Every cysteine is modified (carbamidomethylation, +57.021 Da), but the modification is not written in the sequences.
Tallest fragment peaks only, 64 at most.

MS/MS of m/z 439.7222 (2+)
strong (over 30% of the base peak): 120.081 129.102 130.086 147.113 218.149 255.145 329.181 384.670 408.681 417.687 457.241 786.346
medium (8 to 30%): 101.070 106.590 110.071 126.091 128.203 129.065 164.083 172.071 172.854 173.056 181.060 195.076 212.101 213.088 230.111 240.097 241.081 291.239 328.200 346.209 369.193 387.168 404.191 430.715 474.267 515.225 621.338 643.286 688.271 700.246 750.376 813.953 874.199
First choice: QEFQQAK (confidence 0.99)
Modified residues: none
Precursor error: +0.5 ppm
Explained intensity: 55%
Bonds covered: 6 of 6
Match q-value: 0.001
Measured neutral mass: 877.430 Da
Residues whose order the peaks leave open: none
Ion assignments:
m/z 147.11: y1
m/z 218.15: y2
m/z 346.21: y3
m/z 474.27: y4
m/z 621.34: y5
m/z 750.38: y6
m/z 129.10: y1-H2O
m/z 130.09: y1-NH3
m/z 328.20: y3-H2O
m/z 329.18: y3-NH3
m/z 457.24: y4-NH3
m/z 240.10: b2-H2O
m/z 241.08: b2-NH3
m/z 387.17: b3-H2O
m/z 515.23: b4-H2O
m/z 643.29: b5-H2O
m/z 101.07: a1
m/z 230.11: a2
m/z 430.72: precursor-H2O 2+
m/z 404.19: int FQQ
m/z 120.08: immonium F

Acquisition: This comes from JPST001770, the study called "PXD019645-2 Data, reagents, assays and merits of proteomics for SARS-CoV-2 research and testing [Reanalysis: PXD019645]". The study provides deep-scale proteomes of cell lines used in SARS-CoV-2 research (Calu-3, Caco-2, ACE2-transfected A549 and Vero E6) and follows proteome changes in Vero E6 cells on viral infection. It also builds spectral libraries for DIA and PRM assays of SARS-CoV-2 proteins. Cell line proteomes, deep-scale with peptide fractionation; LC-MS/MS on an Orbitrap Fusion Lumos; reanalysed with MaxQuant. Proteins were subjected to digestion with trypsin. Instrument used: Orbitrap Fusion Lumos.